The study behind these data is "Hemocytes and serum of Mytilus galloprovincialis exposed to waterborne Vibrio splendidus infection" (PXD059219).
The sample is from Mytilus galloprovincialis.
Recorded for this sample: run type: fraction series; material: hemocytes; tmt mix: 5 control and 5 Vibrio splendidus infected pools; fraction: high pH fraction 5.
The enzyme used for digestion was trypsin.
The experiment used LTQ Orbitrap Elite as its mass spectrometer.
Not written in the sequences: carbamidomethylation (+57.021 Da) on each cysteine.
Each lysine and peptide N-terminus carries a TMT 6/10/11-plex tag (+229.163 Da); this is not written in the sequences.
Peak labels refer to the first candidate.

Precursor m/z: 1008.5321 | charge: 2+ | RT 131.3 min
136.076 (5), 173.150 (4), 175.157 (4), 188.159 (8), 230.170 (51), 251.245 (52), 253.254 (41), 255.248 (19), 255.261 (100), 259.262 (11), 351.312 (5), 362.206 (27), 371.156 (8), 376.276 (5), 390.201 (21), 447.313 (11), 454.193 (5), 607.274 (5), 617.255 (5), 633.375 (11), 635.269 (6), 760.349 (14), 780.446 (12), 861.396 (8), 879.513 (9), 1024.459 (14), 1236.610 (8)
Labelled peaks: 376.276 -> y1, 447.313 -> y2, 633.375 -> y4, 780.446 -> y5, 879.513 -> y6, 390.201 -> b1, 760.349 -> b5, 861.396 -> b6, 1024.459 -> b7, 1236.610 -> b9, 362.206 -> a1, 371.156 -> int PASD, 635.269 -> int PASDTY, 136.076 -> imm(Y), 230.170 -> whole tag
ID: CPASDTYIVFGEAK (prob. 99%)
Mods: only the fixed ones
Elemental formula: C85[13C]8H144N18[15N]2O27S
Monoisotopic mass: 2015.0440 Da
Matched intensity: 44%
Neutral mass: 2015.050 Da
Order taken from the database: P2-D5, G11-E12